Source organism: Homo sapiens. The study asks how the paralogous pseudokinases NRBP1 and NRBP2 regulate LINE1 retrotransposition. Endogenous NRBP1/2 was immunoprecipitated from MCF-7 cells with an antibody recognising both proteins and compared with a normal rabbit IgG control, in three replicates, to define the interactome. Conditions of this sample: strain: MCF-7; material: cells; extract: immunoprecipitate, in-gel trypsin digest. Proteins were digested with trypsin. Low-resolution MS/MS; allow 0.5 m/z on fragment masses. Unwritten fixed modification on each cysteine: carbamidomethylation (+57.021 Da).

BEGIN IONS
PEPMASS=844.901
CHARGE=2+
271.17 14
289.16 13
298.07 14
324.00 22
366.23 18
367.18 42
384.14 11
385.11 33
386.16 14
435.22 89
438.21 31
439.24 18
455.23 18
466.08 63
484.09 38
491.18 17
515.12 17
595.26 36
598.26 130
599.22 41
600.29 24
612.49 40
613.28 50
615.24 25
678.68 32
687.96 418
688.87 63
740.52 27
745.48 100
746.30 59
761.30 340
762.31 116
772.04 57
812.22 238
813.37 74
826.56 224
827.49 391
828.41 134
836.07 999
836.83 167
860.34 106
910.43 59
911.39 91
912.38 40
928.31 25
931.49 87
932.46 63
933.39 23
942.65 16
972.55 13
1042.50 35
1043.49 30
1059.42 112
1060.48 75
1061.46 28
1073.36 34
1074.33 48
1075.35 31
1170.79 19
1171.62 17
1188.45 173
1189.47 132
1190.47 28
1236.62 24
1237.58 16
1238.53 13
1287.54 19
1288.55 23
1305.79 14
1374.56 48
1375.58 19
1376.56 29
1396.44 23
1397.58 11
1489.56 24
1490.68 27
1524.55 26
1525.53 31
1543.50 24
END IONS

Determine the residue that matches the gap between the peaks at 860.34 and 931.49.
Here the gap is 71.15, a match for alanine (A) with its residue mass of 71.04.

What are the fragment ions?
{"prec-H2O 2+": 836.07, "y11 2+": 687.96, "y5": 761.30, "b8-NH3": 812.22, "y9": 1188.45, "y9 13C": 1189.47, "y4": 598.26, "y5 13C": 762.31, "y8": 1059.42, "y6": 860.34, "y12 2+": 745.48, "b9-NH3": 911.39, "y3": 435.22, "y7": 931.49, "y8 13C": 1060.48, "b8-NH3 13C": 813.37, "y7 13C": 932.46, "b9-H2O": 910.43, "b6-NH3": 613.28, "b10-NH3": 1074.33, "y11": 1374.56, "y4 13C": 599.22, "b9-NH3 13C": 912.38, "b5-NH3": 484.09, "y8-NH3": 1042.50, "b10-H2O": 1073.36, "b4-NH3": 385.11, "b13-NH3": 1525.53, "b10-NH3 13C": 1075.35, "y12 13C": 1490.68, "b13-H2O": 1524.55, "b9": 928.31, "y12": 1489.56, "b11-H2O": 1236.62, "b12-H2O": 1396.44, "y11 13C": 1375.58, "b3-NH3": 298.07, "b4-H2O": 384.14}

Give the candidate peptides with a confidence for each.
QADSVEQAVYYCKK (0.99)

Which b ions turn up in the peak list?
b9.

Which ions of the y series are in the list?
y3, y4, y5, y6, y7, y8, y9, y11 and y12.

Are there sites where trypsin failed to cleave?
Cleavage did not occur after K13; the total is 1.

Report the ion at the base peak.
The signal at m/z 836.07 is annotated prec-H2O 2+: the whole peptide after loss of water.